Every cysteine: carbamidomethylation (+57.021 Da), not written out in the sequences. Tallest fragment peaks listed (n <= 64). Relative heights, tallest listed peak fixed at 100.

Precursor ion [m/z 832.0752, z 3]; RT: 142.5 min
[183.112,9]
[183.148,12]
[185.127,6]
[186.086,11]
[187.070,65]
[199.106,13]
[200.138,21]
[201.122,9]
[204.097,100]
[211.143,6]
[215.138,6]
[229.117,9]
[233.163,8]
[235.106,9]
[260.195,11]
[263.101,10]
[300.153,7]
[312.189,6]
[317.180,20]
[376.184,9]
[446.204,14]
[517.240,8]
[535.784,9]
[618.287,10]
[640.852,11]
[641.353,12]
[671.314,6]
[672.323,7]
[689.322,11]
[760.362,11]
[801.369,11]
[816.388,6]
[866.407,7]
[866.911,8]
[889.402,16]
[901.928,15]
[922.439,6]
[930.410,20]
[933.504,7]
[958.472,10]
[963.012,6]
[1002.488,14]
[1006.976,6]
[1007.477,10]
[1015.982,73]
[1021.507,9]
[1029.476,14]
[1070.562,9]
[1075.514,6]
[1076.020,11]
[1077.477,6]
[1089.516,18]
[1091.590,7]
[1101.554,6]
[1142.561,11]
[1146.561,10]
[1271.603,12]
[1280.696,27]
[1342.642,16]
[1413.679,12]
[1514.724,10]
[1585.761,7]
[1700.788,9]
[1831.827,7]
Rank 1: AKMDATAAELVEERDTALDFLGQ (firm)
PTMs: none
Chemical formula: C106H172N28O39S
Precursor error: -0.8 ppm
Share of listed intensity explained: 61%
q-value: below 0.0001
Protein match: Malate dehydrogenase (MDH1, A0A671TE49)
Protein's organism: Sparus aurata
Observed mass: 2493.204 Da
Stretches of unproven order: A1-K2, M3-D4, E12-T16, G22-Q23
Fragment annotation:
  204.097 y2 +GQ
  317.180 y3 +L
  200.138 b2 +AK
  446.204 b4 +MD
  517.240 b5 +A
  618.287 b6 +T
  689.322 b7 +A
  760.362 b8 +A
  889.402 b9 +E
  1002.488 b10 +L
  1101.554 b11 +V
  866.407 b16^2
  901.928 b17^2 +A
  958.472 b18^2 +L
  1015.982 b19^2 +D
  1089.516 b20^2 +F
  186.086 y2-H2O
  187.070 y2-NH3
  300.153 y3-NH3
  183.112 b2-NH3
  671.314 b7-H2O
  1006.976 b19-H2O^2
  1007.477 b19-NH3^2
  185.127 internal-AL
  201.122 internal-VE-CO
  229.117 internal-VE
  235.106 internal-DF-CO
  263.101 internal-DF
  376.184 internal-LDF
  866.911 b16^2 isotope

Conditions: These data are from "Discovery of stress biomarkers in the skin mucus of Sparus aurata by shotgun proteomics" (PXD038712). The sample comes from Sparus aurata. Conditions of this sample: material: skin mucus; treatment: hypoxia. Enzymatic digestion was performed using trypsin. MS/MS acquired on Q Exactive.